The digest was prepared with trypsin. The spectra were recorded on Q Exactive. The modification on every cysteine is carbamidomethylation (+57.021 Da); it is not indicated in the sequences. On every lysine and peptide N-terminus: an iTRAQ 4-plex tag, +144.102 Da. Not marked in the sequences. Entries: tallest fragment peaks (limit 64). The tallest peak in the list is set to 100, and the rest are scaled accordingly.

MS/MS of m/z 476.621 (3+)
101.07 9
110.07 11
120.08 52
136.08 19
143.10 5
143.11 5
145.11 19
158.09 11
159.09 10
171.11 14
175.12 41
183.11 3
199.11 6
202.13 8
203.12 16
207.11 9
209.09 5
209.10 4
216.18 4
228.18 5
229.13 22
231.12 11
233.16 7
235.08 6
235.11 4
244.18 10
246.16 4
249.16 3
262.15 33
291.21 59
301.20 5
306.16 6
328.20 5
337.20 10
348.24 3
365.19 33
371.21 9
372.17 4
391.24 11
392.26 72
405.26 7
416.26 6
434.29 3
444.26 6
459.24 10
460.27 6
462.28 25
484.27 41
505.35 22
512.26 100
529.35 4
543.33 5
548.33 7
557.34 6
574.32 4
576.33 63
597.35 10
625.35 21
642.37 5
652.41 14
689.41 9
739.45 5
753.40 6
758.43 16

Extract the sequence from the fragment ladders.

Since the precursor at m/z 476.621 has charge 3+, its neutral mass is 1426.841 Da.

With water plus a proton (19.018) as the starting point, the y ladder from the C-terminus reads:
y1 291.21: +272.19 = K(+144.10)
y2 392.26: +101.05 = T
y3 505.35: +113.09 = L/I
y4 652.41: +147.06 = F
y5 739.45: +87.04 = S
How far from the last y ion to MH+? 688.40 = a gap, not read here

b-ion series, N-terminus onward, starting at 1.007 (a proton):
b1 244.18: +243.17 = V with the terminal +144.10
b2 391.24: +147.06 = F
b3 462.28: +71.04 = A
b4 576.33: +114.05 = N
b5 689.41: +113.08 = L/I

The spectrum matches VFANISFITK, whose calculated mass is 1426.843 Da. The mass differences alone cannot distinguish L from I.

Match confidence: secure
Labelled peaks: imm(F) 120.08, intact tag 145.11, a1 216.18, b1 244.18, y1 291.21, b2 391.24, y2 392.26, a3 434.29, b3 462.28, y3 505.35, a4 548.33, b4 576.33, y4 652.41, b5 689.41, y5 739.45, b6-H2O 758.43